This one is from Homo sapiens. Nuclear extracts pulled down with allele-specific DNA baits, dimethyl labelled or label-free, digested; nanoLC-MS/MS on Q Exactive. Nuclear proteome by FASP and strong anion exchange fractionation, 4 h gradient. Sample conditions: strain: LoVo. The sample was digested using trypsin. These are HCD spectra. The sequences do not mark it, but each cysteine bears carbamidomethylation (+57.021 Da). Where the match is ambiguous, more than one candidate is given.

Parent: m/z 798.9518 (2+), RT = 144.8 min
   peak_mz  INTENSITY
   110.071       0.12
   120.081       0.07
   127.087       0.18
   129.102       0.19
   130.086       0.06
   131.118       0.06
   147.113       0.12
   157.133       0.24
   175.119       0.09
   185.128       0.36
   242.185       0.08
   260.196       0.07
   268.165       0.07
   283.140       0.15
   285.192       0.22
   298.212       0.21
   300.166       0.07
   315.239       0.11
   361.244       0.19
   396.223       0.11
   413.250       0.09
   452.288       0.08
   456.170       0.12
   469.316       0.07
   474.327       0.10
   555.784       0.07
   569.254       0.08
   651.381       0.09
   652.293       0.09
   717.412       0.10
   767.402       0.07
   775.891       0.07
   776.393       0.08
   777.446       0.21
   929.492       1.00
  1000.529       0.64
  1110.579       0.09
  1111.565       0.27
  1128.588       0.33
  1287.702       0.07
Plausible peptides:
1) AILK(+43.01)QAPDNEITIK | 90%
2) (+43.01)-AILKQAPDNEITIK | 5%
Elemental formula: C70H121N19O23; Precursor error: +0.5 ppm; Intensity explained: 75%; Backbone bonds with an ion: 10 of 13; From protein: Cell growth-regulating nucleolar protein (LYAR, Q9NX58); Residues: 317-330; Observed mass: 1595.889 Da
Explained peaks for the leading candidate: 929.49 is y8; 1000.53 is y9; 185.13 is b2; 1128.59 is y10; 1111.57 is y10-NH3; 157.13 is a2; 285.19 is internal-LK(+43.01); 298.21 is b3; 129.10 is y1-H2O; 361.24 is y3; 147.11 is y1; 456.17 is internal-PDNE; 474.33 is y4; 717.41 is y6; 651.38 is b6-NH3; 1110.58 is y10-H2O; 413.25 is internal-LK(+43.01)Q; 569.25 is internal-PDNEI; 452.29 is b4-NH3; 242.19 is y2-H2O; 260.20 is y2; 469.32 is b4; 300.17 is internal-K(+43.01)Q; 130.09 is y1-NH3